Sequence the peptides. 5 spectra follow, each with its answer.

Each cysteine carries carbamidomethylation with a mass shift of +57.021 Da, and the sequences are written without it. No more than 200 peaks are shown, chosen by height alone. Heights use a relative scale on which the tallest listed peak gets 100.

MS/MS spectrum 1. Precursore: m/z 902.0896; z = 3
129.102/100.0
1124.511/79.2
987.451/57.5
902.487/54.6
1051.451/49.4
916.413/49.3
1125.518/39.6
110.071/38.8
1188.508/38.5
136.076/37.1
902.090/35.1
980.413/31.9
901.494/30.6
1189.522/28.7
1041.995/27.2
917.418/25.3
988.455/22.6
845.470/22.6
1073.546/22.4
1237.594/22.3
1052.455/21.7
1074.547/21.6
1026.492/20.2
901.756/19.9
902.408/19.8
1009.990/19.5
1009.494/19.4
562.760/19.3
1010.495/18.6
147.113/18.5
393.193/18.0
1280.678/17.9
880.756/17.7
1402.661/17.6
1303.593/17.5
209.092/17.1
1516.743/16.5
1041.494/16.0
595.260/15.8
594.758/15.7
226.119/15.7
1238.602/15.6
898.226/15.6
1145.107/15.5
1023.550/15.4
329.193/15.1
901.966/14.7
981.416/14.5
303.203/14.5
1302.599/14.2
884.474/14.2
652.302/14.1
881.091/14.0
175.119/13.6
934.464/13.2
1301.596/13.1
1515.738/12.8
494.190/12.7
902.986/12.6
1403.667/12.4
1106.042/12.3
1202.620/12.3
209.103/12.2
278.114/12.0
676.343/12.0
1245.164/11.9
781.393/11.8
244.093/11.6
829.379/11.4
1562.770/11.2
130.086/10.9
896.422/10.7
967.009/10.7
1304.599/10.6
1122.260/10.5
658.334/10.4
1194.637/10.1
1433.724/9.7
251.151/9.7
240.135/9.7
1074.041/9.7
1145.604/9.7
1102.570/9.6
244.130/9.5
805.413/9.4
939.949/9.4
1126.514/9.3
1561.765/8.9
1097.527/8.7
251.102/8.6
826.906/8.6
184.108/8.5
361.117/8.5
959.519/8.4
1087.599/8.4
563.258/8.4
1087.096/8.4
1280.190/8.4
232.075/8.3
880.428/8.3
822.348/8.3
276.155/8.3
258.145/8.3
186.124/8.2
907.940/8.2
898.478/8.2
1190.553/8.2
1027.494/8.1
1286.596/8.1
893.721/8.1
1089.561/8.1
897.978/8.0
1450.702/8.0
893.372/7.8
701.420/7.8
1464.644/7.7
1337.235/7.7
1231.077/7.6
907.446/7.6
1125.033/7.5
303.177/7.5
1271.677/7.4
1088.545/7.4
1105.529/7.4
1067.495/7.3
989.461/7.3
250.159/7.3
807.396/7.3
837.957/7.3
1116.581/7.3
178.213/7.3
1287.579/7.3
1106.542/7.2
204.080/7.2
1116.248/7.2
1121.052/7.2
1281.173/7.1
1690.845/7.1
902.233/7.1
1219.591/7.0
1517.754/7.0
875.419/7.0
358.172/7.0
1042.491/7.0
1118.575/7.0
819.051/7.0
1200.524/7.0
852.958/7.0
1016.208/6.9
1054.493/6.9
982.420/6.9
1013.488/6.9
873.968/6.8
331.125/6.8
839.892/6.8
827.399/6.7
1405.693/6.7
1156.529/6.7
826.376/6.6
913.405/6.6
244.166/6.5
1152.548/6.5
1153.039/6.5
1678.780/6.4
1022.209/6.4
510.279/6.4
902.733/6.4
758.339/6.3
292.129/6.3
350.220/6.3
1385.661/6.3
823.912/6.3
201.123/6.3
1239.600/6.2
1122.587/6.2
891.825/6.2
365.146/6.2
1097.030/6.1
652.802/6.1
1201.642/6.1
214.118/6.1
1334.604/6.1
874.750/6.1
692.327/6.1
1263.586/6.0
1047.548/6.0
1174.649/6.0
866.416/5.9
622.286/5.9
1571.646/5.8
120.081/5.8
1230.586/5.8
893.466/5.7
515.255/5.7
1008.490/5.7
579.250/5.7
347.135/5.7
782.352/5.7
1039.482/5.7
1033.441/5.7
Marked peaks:
ion	m/z
imm. H	110.07
imm. F	120.08
imm. Y	136.08
y1	175.12
b2	251.10
internal GFS	292.13
y3-CH4SO	329.19
internal SNE	331.13
b3-H2O	347.14
internal VIH	350.22
b3	365.15
y3	393.19
b4	494.19
y5-CH4SO	515.26
y11-CH4SO^2+	562.76
y11-CH4SO^2+ isotope	563.26
y5	579.25
y11^2+	594.76
y11^2+ isotope	595.26
b5	622.29
b11^2+	652.30
b11^2+ isotope	652.80
y13-NH3^2+	692.33
y7-CH4SO	758.34
y7	822.35
b7	826.38
b14^2+	826.91
b14^2+ isotope	827.40
y8-CH4SO	829.38
parent-CH4SO^3+	880.43
parent-CH4SO^3+ isotope	880.76
parent-CH4SO^3+ 2nd isotope	881.09
y8	893.37
parent^3+	901.76
parent^3+ isotope	902.09
b8	913.41
y9-CH4SO	916.41
y9-CH4SO isotope	917.42
y9	980.41
y9 isotope	981.42
y9 2nd isotope	982.42
y10-CH4SO	987.45
y10-CH4SO isotope	988.46
y10-CH4SO 2nd isotope	989.46
b9-H2O	1008.49
y19-CH4SO^2+	1009.49
y19-CH4SO^2+ isotope	1009.99
y19-CH4SO^2+ 2nd isotope	1010.50
b9	1026.49
b9 isotope	1027.49
y10-H2O	1033.44
y19^2+	1041.49
y19^2+ isotope	1042.00
y19^2+ 2nd isotope	1042.49
y10	1051.45
y10 isotope	1052.46
b19-NH3^2+	1054.49
y20-CH4SO^2+	1073.55
y20-CH4SO^2+ isotope	1074.04
y20-CH4SO^2+ 2nd isotope	1074.55
y20-NH3^2+	1097.03
y20-NH3^2+ isotope	1097.53
y20^2+	1105.53
y20^2+ isotope	1106.04
y20^2+ 2nd isotope	1106.54
y11-CH4SO	1124.51
y11-CH4SO isotope	1125.52
y11-CH4SO 2nd isotope	1126.51
y11	1188.51
y11 isotope	1189.52
y12-CH4SO	1237.59
y12-CH4SO isotope	1238.60
y12-CH4SO 2nd isotope	1239.60
y12	1301.60
y12 isotope	1302.60
b11	1303.59
b11 isotope	1304.60
b12-NH3	1385.66
b12	1402.66
b12 isotope	1403.67
y14-CH4SO	1450.70
b13	1515.74
b13 isotope	1516.74
b13 2nd isotope	1517.75
Peptide: YSNEKGFSIYNVIHASANEADAM[+15.9949]R isolated at M+1
P(correct): 0.99
Mods: oxidation on M23
Theoretical neutral mass: 2702.2395 Da

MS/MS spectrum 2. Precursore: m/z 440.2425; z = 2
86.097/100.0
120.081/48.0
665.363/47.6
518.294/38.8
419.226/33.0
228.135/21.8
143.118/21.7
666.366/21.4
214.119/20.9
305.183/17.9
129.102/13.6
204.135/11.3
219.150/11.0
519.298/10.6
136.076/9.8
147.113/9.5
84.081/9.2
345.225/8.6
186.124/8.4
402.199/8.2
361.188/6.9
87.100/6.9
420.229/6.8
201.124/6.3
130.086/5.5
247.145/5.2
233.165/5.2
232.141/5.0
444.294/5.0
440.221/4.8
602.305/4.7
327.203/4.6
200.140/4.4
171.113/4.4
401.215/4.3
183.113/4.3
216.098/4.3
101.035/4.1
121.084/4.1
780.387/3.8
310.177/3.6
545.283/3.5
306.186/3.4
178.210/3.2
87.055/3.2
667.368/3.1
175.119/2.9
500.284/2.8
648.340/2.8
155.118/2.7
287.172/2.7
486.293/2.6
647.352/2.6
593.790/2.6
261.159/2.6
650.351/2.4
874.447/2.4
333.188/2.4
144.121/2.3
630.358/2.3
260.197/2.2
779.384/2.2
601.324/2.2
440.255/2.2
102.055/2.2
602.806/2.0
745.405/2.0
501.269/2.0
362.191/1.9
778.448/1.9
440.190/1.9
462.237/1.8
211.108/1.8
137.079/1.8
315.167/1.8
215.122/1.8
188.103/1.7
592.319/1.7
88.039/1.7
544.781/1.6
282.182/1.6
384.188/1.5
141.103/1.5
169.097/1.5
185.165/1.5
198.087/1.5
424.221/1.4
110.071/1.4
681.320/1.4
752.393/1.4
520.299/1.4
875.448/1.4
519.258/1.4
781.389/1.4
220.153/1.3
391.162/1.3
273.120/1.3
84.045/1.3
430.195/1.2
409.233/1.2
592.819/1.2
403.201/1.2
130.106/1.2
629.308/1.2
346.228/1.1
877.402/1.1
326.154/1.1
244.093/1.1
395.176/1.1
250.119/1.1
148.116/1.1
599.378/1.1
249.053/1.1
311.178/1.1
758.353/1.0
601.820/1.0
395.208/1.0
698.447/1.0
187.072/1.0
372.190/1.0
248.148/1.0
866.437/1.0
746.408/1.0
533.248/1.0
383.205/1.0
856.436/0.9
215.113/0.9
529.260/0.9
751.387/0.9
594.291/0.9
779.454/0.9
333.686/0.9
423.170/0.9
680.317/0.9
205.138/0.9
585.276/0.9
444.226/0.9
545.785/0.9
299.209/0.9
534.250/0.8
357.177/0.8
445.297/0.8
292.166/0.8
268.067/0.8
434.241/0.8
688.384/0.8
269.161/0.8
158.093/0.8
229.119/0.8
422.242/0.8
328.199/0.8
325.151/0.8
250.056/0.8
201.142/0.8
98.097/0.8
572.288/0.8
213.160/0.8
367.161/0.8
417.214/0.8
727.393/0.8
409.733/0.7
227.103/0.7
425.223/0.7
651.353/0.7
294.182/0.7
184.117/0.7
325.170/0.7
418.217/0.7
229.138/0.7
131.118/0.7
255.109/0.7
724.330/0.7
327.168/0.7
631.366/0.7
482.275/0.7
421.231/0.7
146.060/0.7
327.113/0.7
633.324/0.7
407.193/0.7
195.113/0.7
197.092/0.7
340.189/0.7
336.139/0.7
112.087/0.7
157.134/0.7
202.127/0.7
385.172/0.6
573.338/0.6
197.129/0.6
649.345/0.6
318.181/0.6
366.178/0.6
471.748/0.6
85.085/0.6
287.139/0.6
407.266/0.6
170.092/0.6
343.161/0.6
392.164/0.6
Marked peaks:
ion	m/z
imm. K-NH3	84.08
imm. K-NH3 isotope	85.09
imm. L/I	86.10
imm. N	87.06
imm. L/I isotope	87.10
imm. F	120.08
imm. F isotope	121.08
y1-H2O	129.10
y1-NH3	130.09
y1-H2O isotope	130.11
y1	147.11
y1 isotope	148.12
y2-H2O	186.12
internal NT-CO	188.10
b2-H2O	195.11
internal NT-H2O	198.09
y2	204.14
y2 isotope	205.14
internal VN	214.12
internal VN isotope	215.12
internal NT	216.10
internal FV-CO	219.15
internal FV-CO isotope	220.15
internal LF-CO	233.17
internal FV	247.15
internal FV isotope	248.15
internal NTG-H2O	255.11
internal LF	261.16
internal NTG	273.12
y3-H2O	287.17
y3	305.18
y3 isotope	306.19
internal VNT	315.17
y6^2+	333.19
y6^2+ isotope	333.69
internal FVN	361.19
internal FVN isotope	362.19
internal VNTG	372.19
y4-H2O	401.22
y4-NH3	402.20
y4-NH3 isotope	403.20
y4	419.23
y4 isotope	420.23
y4 2nd isotope	421.23
internal FVNT	462.24
y5-H2O	500.28
y5-NH3	501.27
y5	518.29
y5 isotope	519.30
y5 2nd isotope	520.30
y6-H2O	647.35
y6-NH3	648.34
y6-NH3 isotope	649.35
y6-NH3 2nd isotope	650.35
y6-NH3 3rd isotope	651.35
y6	665.36
y6 isotope	666.37
y6 2nd isotope	667.37
y7	778.45
y7 isotope	779.45
Peptide: [+42.0106]-GLFVNTGK isolated at M+2
P(correct): 0.90
Mods: acetylation on the N-terminus
Theoretical neutral mass: 876.4705 Da

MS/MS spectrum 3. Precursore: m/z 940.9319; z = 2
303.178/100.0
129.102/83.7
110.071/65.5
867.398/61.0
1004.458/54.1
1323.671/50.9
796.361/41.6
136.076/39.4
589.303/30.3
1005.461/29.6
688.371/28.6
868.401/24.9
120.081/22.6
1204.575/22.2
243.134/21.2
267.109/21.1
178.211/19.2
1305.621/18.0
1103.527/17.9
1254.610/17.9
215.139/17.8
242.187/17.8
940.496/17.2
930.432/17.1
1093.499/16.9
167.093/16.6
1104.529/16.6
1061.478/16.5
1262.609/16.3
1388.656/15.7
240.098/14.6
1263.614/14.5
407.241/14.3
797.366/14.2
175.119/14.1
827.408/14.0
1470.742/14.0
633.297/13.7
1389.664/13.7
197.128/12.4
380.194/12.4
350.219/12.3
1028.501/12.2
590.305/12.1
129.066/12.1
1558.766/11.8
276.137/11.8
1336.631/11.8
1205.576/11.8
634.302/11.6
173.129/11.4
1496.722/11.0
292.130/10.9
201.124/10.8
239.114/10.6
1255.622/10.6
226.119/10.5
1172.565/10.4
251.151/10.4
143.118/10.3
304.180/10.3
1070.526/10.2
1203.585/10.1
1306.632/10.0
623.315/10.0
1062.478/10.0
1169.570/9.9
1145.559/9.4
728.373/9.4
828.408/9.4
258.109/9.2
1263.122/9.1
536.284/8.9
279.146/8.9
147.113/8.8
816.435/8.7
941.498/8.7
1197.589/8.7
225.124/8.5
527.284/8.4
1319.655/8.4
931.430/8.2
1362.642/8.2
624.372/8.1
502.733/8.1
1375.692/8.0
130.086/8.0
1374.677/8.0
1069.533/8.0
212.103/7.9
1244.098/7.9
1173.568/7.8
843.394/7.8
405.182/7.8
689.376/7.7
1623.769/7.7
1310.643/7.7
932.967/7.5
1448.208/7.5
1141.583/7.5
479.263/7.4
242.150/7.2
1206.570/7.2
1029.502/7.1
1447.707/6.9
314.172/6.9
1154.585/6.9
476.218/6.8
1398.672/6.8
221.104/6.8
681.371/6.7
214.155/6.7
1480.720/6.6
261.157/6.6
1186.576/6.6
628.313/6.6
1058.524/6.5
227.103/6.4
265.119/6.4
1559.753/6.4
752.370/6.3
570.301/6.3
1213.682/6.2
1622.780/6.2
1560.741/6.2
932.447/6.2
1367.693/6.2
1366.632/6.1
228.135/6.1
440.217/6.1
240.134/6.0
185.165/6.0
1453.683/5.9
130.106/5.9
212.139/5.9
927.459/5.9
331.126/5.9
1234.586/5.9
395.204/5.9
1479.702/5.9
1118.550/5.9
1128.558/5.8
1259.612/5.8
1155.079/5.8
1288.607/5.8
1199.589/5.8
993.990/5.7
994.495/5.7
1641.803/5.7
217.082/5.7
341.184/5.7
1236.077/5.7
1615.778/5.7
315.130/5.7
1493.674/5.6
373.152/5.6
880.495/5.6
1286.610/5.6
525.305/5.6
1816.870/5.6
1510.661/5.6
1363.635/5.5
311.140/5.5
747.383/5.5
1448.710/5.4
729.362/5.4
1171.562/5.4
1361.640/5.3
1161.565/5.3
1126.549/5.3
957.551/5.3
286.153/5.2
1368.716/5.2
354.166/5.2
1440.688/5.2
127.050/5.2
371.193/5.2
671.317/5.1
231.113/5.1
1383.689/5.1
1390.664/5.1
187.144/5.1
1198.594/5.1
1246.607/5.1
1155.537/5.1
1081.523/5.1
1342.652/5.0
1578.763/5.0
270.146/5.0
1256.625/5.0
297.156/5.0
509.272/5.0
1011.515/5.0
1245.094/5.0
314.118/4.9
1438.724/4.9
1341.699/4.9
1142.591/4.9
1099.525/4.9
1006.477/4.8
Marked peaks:
ion	m/z
imm. H	110.07
imm. Y	136.08
y1	175.12
b2-H2O	240.10
b2	258.11
y2-NH3	286.15
y2	303.18
y2 isotope	304.18
b3	315.13
internal TND	331.13
y8^2+	502.73
y5	633.30
y5 isotope	634.30
y6	796.36
y6 isotope	797.37
y7	867.40
y7 isotope	868.40
y8	1004.46
y8 isotope	1005.46
y8 2nd isotope	1006.48
y9	1103.53
y9 isotope	1104.53
y10	1204.58
y10 isotope	1205.58
y10 2nd isotope	1206.57
y11-NH3	1288.61
y11	1305.62
y11 isotope	1306.63
y12-CH4SO	1388.66
y12-CH4SO isotope	1389.66
y12-CH4SO 2nd isotope	1390.66
b13-CH4SO	1398.67
y14-CH4SO	1558.77
y14-CH4SO isotope	1559.75
y14-CH4SO 2nd isotope	1560.74
Peptide: EQGLM[+15.9949]TTVHAYTNDQR isolated at M+1
P(correct): 0.99
Mods: oxidation on M5
Theoretical neutral mass: 1878.8530 Da

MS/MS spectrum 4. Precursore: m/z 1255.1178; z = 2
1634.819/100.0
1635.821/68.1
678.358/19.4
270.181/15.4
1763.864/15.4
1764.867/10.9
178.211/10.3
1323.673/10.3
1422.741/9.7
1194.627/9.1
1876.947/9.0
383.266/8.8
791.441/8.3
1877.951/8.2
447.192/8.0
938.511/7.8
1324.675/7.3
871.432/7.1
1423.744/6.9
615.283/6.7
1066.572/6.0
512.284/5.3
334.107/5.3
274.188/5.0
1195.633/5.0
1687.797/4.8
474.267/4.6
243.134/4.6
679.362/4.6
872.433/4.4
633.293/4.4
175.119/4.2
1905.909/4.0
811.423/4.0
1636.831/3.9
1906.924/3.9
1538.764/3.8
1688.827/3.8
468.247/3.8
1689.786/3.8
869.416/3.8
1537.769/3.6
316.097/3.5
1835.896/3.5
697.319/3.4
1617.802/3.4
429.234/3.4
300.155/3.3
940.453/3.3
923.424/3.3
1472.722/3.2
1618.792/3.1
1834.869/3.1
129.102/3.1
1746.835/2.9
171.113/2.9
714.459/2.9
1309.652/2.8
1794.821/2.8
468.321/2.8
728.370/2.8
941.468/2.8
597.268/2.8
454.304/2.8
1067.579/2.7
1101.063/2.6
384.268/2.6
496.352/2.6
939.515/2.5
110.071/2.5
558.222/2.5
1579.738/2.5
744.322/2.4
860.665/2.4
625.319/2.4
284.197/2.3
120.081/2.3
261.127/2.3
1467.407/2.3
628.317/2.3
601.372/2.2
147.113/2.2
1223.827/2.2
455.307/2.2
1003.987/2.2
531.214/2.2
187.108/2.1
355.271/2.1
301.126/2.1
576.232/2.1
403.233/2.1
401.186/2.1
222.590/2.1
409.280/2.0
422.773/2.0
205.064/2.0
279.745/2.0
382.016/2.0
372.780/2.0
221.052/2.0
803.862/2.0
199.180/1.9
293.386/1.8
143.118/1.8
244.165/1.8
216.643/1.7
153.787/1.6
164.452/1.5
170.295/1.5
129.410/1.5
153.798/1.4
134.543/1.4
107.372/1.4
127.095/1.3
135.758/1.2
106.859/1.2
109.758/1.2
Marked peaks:
ion	m/z
imm. F	120.08
internal LG-CO	143.12
internal LG	171.11
y1	175.12
b2	187.11
internal GM[+15.9949]	205.06
internal LE	243.13
internal M[+15.9949]L	261.13
y2	274.19
internal LEG	300.16
internal EGM[+15.9949]-H2O	316.10
internal EGM[+15.9949]	334.11
y3	403.23
b4	429.23
internal LEGM[+15.9949]	447.19
b5-H2O	468.25
y4	474.27
b6-H2O	615.28
b6	633.29
y6	678.36
y6 isotope	679.36
internal PDVEQQ	697.32
b7-H2O	728.37
y7	791.44
b8-CH4SO	811.42
y8	938.51
y8 isotope	939.52
y17-NH3^2+	1003.99
y9	1066.57
y9 isotope	1067.58
y10	1194.63
y10 isotope	1195.63
y11	1323.67
y11 isotope	1324.68
y12	1422.74
y12 isotope	1423.74
y13	1537.77
y13 isotope	1538.76
y14-NH3	1617.80
y14-NH3 isotope	1618.79
y14	1634.82
y14 isotope	1635.82
y14 2nd isotope	1636.83
y15-NH3	1746.84
y15	1763.86
y15 isotope	1764.87
y16	1876.95
y16 isotope	1877.95
Peptide: SVLEGM[+15.9949]LEPDVEQQFLGFAEVR
P(correct): 0.99
Mods: oxidation on M6
Theoretical neutral mass: 2508.2206 Da

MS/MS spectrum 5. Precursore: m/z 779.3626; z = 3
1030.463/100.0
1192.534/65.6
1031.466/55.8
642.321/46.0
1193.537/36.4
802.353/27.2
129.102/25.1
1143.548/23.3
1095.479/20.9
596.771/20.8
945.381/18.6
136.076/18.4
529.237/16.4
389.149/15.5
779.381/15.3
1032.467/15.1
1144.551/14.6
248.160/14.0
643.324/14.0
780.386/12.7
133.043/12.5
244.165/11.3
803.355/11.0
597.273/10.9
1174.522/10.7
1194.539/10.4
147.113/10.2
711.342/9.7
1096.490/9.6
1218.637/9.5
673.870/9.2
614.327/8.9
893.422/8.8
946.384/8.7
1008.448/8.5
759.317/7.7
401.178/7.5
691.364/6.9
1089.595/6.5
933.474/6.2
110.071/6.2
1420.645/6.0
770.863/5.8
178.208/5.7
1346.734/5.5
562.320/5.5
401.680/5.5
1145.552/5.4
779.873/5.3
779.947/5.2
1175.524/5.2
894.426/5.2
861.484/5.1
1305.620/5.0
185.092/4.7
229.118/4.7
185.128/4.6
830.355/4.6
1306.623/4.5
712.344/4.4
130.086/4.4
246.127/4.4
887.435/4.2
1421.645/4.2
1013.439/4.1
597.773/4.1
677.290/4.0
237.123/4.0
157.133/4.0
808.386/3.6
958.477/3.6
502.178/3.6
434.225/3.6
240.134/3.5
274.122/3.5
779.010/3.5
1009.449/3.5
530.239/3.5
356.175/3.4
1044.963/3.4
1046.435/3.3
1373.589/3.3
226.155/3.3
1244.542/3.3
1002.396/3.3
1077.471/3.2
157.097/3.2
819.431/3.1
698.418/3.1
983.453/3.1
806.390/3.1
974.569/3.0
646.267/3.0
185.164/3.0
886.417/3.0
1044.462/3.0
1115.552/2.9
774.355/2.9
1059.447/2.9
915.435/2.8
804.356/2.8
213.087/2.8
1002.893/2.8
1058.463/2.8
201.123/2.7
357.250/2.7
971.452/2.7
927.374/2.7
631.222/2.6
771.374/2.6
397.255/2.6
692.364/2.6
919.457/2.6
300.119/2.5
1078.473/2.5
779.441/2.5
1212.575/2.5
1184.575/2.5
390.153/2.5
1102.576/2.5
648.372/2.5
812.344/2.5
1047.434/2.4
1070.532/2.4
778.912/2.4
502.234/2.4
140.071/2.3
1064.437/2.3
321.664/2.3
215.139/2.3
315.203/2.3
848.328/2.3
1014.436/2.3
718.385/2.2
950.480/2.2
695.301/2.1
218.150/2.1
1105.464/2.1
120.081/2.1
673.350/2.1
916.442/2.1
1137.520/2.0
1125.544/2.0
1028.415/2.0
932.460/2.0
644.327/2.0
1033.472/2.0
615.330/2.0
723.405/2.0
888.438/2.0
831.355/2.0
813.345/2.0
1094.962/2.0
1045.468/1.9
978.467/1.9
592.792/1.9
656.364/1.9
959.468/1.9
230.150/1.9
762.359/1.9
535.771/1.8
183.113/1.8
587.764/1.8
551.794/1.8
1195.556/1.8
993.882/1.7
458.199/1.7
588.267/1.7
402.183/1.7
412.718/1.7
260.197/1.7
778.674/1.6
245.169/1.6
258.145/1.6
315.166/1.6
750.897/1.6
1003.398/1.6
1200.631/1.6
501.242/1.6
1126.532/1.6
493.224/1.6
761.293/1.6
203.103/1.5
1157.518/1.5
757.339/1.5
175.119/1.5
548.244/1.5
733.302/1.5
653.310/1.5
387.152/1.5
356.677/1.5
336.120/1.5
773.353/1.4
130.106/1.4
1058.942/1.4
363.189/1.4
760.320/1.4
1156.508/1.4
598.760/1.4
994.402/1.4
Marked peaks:
ion	m/z
y1-H2O	129.10
y1-NH3	130.09
y1-H2O isotope	130.11
imm. C(cam)	133.04
y1	147.11
internal PS-CO	157.10
internal AI-CO	157.13
internal PS	185.09
internal AI	185.13
internal ID-CO	201.12
internal ID	229.12
y2-H2O	230.15
internal EK-H2O	240.13
internal IC-CO	246.13
y2	248.16
internal EK	258.15
internal IC	274.12
internal PSD	300.12
internal KAD	315.17
b6^2+	321.66
y3	363.19
internal PSDS	387.15
internal CID	389.15
internal CID isotope	390.15
b3	401.18
internal GAIC	402.18
y4	434.23
b4	458.20
a5	501.24
internal PSDSD	502.18
internal ICID	502.23
b5	529.24
b5 isotope	530.24
y10^2+	548.24
y5	562.32
y11-H2O^2+	587.76
y11-H2O^2+ isotope	588.27
y11^2+	596.77
y11^2+ isotope	597.27
y11^2+ 2nd isotope	597.77
a6	614.33
a6 isotope	615.33
internal PSDSDE	631.22
b6	642.32
b6 isotope	643.32
b6 2nd isotope	644.33
y12^2+	653.31
y6-H2O	673.35
y6	691.36
y6 isotope	692.36
parent-NH3^3+	773.35
a7	774.36
b7	802.35
b7 isotope	803.36
b7 2nd isotope	804.36
y7	806.39
a8	887.44
a8 isotope	888.44
y8	893.42
y8 isotope	894.43
b8	915.44
b8 isotope	916.44
y9	1008.45
y9 isotope	1009.45
b9-NH3	1013.44
b9-NH3 isotope	1014.44
b9	1030.46
b9 isotope	1031.47
b9 2nd isotope	1032.47
b9 3rd isotope	1033.47
b19^2+	1044.46
b19^2+ isotope	1044.96
b19^2+ 2nd isotope	1045.47
y10-H2O	1077.47
y10-H2O isotope	1078.47
y10	1095.48
y10 isotope	1096.49
a10	1115.55
b10-H2O	1125.54
b10-H2O isotope	1126.53
b10	1143.55
b10 isotope	1144.55
b10 2nd isotope	1145.55
y11-H2O	1174.52
y11-H2O isotope	1175.52
y11	1192.53
y11 isotope	1193.54
y11 2nd isotope	1194.54
y11 3rd isotope	1195.56
y12	1305.62
y12 isotope	1306.62
y13	1420.65
y13 isotope	1421.65
Peptide: REDGAICIDLPSDSDEKADTK isolated at M+1
P(correct): 0.99
Mods: only the fixed ones
Theoretical neutral mass: 2334.0645 Da

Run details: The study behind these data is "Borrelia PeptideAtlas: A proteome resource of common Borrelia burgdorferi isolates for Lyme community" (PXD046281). Sampled organism(s): Borreliella burgdorferi.